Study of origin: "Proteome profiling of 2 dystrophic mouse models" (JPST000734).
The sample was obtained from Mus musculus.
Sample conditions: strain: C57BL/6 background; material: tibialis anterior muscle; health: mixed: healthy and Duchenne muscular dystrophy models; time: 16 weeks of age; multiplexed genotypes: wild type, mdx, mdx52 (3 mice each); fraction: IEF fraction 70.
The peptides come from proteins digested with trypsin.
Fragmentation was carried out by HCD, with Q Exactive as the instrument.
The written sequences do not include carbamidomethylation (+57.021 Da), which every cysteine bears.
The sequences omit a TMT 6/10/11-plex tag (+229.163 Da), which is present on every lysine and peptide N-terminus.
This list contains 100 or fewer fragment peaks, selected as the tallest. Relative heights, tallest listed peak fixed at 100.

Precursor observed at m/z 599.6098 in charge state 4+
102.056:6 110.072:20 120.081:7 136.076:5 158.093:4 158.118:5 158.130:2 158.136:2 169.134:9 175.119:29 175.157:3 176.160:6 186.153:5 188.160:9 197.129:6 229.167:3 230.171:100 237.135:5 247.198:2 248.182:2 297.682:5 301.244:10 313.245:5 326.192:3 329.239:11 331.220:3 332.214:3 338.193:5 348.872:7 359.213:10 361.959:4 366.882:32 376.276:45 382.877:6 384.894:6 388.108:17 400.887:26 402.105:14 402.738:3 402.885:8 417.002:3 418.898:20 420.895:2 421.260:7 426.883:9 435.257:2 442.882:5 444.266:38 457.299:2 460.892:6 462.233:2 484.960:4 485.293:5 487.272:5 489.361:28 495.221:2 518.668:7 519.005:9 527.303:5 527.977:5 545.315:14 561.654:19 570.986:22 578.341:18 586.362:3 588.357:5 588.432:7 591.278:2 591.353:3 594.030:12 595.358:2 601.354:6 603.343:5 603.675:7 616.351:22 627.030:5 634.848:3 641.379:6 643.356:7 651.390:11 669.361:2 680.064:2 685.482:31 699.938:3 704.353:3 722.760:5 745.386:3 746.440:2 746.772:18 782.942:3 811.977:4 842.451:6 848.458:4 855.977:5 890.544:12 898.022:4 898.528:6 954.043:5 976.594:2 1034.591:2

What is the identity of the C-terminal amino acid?
Lysine, symbol K.

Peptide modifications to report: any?
No modifications to list.

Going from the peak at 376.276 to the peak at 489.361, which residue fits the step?
A gap of 113.085 fits leucine or isoleucine (L/I), residue mass 113.084.

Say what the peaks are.
376.28 y1 | 489.36 y2 | 588.43 y3 | 685.48 y4 | 518.67 y9+++ | 890.54 y11++ | 594.03 y11+++ | 976.59 y13++ | 651.39 y13+++ | 329.24 b1 | 444.27 b2 | 545.32 b3 | 616.35 b4 | 842.45 b6 | 484.96 b9+++ | 527.98 b10+++ | 855.98 b11++ | 570.99 b11+++ | 603.34 b12+++ | 954.04 b13++ | 527.30 b3-H2O | 591.35 b7-H2O++ | 782.94 b10-NH3++ | 301.24 a1 | 588.36 a4 | 595.36 prec-NH3++++ | 102.06 E immonium | 230.17 whole tag | 485.29 b9+++ 13C | 519.01 y9+++ 13C | 603.68 b12+++ 13C

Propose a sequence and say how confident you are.
VDTAPEKPREEPVLK
Confidence: 99%